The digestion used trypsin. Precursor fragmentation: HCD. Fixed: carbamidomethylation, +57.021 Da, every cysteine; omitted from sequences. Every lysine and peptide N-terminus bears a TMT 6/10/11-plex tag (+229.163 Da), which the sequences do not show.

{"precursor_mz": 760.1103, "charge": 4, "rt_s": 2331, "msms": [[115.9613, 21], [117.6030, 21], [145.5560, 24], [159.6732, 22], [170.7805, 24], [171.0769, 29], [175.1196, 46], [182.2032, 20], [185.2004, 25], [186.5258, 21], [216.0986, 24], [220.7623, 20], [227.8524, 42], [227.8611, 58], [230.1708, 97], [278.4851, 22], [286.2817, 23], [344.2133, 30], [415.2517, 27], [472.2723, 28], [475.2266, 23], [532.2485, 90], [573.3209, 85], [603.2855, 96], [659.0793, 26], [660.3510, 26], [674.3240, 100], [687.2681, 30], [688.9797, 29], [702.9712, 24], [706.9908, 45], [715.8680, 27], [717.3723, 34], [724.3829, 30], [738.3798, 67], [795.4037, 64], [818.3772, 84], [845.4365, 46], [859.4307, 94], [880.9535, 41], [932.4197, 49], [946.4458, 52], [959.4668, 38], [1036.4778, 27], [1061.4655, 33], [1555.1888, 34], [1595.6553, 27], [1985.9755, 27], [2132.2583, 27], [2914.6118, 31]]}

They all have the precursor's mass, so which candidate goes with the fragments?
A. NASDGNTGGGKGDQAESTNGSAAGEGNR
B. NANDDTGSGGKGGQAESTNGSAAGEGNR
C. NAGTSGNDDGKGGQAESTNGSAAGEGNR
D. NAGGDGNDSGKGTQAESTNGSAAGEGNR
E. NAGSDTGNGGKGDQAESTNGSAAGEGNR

Answer: C, NAGTSGNDDGKGGQAESTNGSAAGEGNR. Tally of matched b and y ions: 13 for A, 14 for B, 19 for C, 13 for D and 14 for E.

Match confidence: 99%
Fragment annotation:
y1: 175.1196
y4: 475.2266
y5: 532.2485
y6: 603.2855
y7: 674.3240
y9: 818.3772
y10: 932.4197
b1: 344.2133
b2: 415.2517
b3: 472.2723
b4: 573.3209
b5: 660.3510
b6: 717.3723
b8: 946.4458
b9: 1061.4655
b11^2: 738.3798
b13^2: 795.4037
b14^2: 859.4307
b16^2: 959.4668
int. TN: 216.0986
intact tag: 230.1708